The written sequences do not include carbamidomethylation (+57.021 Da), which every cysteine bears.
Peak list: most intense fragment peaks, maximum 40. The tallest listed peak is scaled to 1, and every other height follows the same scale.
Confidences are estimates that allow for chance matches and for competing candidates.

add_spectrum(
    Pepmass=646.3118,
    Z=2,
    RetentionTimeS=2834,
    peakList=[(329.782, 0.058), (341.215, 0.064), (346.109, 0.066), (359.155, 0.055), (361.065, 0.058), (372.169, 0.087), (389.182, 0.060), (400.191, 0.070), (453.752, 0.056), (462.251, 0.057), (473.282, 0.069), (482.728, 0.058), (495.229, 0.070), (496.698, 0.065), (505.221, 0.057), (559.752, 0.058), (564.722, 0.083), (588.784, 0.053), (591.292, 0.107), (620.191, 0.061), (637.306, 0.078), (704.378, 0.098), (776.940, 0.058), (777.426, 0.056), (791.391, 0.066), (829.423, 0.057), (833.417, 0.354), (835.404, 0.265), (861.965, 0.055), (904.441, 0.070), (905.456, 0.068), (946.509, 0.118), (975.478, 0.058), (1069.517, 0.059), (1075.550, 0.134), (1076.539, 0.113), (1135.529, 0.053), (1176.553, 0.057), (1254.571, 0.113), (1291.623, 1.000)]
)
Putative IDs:
1) DTELELESEVK | almost certain
Mods: none; Mass error: -7.8 ppm; Explained intensity: 46%; Cleavages seen: 6 of 10; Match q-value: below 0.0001; From protein: Nibrin (NBN, F6PSE2); Residues: 624-634; Residues the ladder does not order: D1-T2, S8-K11
What each peak is: y(4) (462.251) | y(5) +E (591.292) | y(6) +L (704.378) | y(7) +E (833.417) | y(8) +L (946.509) | y(9) +E (1075.550) | parent-H2O(2+) (637.306) | parent (1291.623)

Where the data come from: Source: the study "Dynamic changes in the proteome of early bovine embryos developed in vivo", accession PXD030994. The origin of the sample is Bos taurus. Sample conditions: strain: Holstein (donor dams); material: pooled embryos; setting: developed in vivo; time: blastocyst. enzyme=trypsin. The instrument used was timsTOF Pro.